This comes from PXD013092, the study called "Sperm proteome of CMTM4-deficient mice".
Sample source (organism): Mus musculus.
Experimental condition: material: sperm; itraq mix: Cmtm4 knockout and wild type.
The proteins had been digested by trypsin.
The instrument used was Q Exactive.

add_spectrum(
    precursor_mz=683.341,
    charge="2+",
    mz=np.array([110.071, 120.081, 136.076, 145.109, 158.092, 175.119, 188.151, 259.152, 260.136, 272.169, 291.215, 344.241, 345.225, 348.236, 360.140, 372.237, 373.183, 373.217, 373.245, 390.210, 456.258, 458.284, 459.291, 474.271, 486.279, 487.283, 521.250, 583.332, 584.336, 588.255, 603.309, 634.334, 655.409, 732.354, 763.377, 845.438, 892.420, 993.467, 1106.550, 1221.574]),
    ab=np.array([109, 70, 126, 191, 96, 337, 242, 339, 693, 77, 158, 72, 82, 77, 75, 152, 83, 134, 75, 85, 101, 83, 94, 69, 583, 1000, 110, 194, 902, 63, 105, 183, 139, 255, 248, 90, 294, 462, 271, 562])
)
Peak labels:
* 145.109 = whole tag
* 158.092 = y1-NH3
* 175.119 = y1
* 260.136 = b1
* 345.225 = a2
* 360.140 = TEE internal
* 373.183 = y4-NH3
* 373.217 = b2
* 390.210 = y4
* 456.258 = b3-H2O
* 474.271 = b3
* 521.250 = y5
* 603.309 = b4
* 634.334 = y6
* 732.354 = b5
* 763.377 = y7
* 845.438 = b6
* 892.420 = y8
* 993.467 = y9
* 1106.550 = y10
Interpretation: (itraq4)-DITEEIMSGAR (99%)
Modifications: an iTRAQ 4-plex tag on the N-terminus
Calculated mass: 1364.6728 Da
Bond coverage: 8 of 10
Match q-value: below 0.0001
Taxon: Mus musculus